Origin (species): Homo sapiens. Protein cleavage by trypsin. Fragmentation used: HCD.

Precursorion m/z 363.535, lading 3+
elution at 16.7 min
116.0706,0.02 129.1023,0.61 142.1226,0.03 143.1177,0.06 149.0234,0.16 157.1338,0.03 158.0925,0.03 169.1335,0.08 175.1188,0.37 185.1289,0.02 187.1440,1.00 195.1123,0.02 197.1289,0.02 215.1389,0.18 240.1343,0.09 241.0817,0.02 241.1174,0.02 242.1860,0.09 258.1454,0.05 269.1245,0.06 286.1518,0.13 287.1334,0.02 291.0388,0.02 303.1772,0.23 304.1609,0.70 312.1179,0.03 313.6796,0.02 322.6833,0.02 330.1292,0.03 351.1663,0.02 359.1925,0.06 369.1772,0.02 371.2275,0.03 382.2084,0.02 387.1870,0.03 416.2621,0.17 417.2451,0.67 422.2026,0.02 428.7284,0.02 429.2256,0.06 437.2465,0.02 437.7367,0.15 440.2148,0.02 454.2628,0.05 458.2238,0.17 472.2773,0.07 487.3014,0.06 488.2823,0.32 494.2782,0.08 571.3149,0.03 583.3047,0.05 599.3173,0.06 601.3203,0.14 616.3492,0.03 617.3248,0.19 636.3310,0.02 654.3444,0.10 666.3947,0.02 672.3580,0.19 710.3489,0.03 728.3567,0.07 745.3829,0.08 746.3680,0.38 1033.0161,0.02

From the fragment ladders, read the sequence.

Precursor at m/z 363.535 and 3+, hence neutral mass 1087.583 Da.

y ladder, starting at 19.018 for water plus a proton, read from the C-terminus:
y1 175.1188: +156.1010 = R
y2 304.1609: +129.0421 = possibly E
y3 417.2451: +113.0842 = L/I
y4 488.2823: +71.0372 = A
y5 617.3248: +129.0425 = E
y6 746.3680: +129.0432 = E
From the last y ion to the intact peptide (MH+): 342.22 = residues not identified by this step

b series, N-terminal end first, starting from the mass of a proton (1.007):
b2 215.1389: +214.1316 = tentatively L/I + T, order unknown
b4 472.2773: +257.1384 = tentatively E + K, or R + T, order unknown
b5 601.3203: +129.0430 = E
b6 672.3580: +71.0377 = A
End of the b ladder to MH+ - H2O: 398.22 = residues not identified by this step

From b 215.1389, y 746.3680 and the neutral mass: 128.09 = K

Partial sequence: <214.1316>KEEAL<129.0421>R. Leu and Ile weigh the same, so both are written L.

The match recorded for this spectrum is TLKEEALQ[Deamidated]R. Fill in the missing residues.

Gap 214.1316 -> TL (214.132)
Gap 129.0421 -> Q[Deamidated] (129.043)
Its calculated mass is 1087.587 Da, and the precursor gives 1087.583.

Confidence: 99%
Ion assignments:
- 187.1440: a2
- 304.1609: y2
- 417.2451: y3
- 746.3680: y6
- 175.1188: y1
- 488.2823: y4
- 617.3248: y5
- 672.3580: b6
- 215.1389: b2
- 458.2238: int. KEEA
- 437.7367: y7^2+
- 601.3203: b5
- 286.1518: y2-18
- 654.3444: b6-18
- 242.1860: int. LK
- 240.1343: int. KE-18
- 494.2782: y8^2+
- 728.3567: y6-18
- 472.2773: b4
- 429.2256: y7-17^2+
- 599.3173: y5-18
- 454.2628: b4-18
- 583.3047: b5-18
- 258.1454: int. KE
- 371.2275: int. LKE
- 387.1870: int. KEE
- 157.1338: int. AL-28
- 158.0925: y1-17
- 312.1179: int. EEA-18
- 330.1292: int. EEA
- 369.1772: int. KEE-18
- 197.1289: b2-18
- 185.1289: int. AL
- 428.7284: y7-18^2+
- 287.1334: y2-17